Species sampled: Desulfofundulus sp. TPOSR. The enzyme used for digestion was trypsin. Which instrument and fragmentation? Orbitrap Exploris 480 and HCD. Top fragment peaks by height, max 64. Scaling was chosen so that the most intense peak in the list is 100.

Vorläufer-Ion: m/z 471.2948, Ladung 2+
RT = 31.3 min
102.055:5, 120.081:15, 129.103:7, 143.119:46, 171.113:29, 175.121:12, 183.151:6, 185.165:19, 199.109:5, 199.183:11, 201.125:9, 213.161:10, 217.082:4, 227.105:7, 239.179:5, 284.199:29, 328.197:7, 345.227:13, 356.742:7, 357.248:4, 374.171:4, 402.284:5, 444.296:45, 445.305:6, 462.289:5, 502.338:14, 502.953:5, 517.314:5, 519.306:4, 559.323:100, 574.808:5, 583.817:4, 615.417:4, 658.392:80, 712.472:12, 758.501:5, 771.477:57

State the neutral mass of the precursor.
Evaluating 2 × (m/z − 1.00728) gives 940.575 Da.

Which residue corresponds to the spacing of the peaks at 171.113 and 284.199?
They sit 113.086 apart, and that matches leucine or isoleucine (L/I) (residue mass 113.084).

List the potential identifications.
GLLVDVGLR
Estimated confidence: 99%

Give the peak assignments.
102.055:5 [?], 120.081:15 [?], 129.103:7 [?], 143.119:46 [a2], 171.113:29 [b2], 175.121:12 [y1], 183.151:6 [?], 185.165:19 [int. LV-CO], 199.109:5 [?], 199.183:11 [?], 201.125:9 [?], 213.161:10 [int. LV], 217.082:4 [?], 227.105:7 [?], 239.179:5 [?], 284.199:29 [b3], 328.197:7 [y3-NH3], 345.227:13 [y3], 356.742:7 [?], 357.248:4 [?], 374.171:4 [?], 402.284:5 [?], 444.296:45 [y4], 445.305:6 [?], 462.289:5 [parent-H2O++], 502.338:14 [?], 502.953:5 [?], 517.314:5 [?], 519.306:4 [?], 559.323:100 [y5], 574.808:5 [?], 583.817:4 [?], 615.417:4 [?], 658.392:80 [y6], 712.472:12 [?], 758.501:5 [?], 771.477:57 [y7]

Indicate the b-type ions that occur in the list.
b2 and b3.

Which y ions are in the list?
y1, y3, y4, y5, y6 and y7.

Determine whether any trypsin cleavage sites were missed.
None present.

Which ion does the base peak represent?
m/z 559.323 = y5; the last 5 residues (DVGLR), charge 1+.